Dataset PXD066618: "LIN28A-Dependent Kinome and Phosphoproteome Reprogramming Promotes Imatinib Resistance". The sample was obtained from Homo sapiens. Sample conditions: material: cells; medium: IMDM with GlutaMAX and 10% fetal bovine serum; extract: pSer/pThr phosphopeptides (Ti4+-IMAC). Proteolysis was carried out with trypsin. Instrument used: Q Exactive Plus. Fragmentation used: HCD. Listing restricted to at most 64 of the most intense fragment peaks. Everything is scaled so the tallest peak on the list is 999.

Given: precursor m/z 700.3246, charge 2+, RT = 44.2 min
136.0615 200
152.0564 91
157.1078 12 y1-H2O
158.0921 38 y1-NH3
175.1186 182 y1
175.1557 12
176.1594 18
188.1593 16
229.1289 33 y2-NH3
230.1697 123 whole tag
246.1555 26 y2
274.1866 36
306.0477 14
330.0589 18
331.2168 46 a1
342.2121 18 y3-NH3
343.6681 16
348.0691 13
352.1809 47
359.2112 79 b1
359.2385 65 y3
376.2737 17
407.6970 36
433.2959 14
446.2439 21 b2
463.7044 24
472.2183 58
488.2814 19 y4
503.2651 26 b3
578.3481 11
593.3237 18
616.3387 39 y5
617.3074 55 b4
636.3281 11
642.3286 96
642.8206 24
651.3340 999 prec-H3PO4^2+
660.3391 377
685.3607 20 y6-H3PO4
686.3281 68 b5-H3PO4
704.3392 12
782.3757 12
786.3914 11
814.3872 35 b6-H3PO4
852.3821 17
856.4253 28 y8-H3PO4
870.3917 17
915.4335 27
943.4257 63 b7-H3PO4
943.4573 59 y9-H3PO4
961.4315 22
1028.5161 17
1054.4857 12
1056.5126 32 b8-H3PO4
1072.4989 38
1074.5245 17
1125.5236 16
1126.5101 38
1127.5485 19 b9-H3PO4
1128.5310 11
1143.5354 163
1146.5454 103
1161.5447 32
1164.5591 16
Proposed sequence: (tmt)-ESGNS(ph)QELAR 0.99
Modified residues: a TMT 6/10/11-plex tag on the N-terminus and phosphorylation on S5 | Elemental formula: C50[13C]4H92N16[15N]O24P | Monoisotopic mass: 1398.6343 Da | Error: +0.2 ppm | Explained intensity: 55% | Cleavages seen: 9 of 9 | Measured neutral mass: 1398.635 Da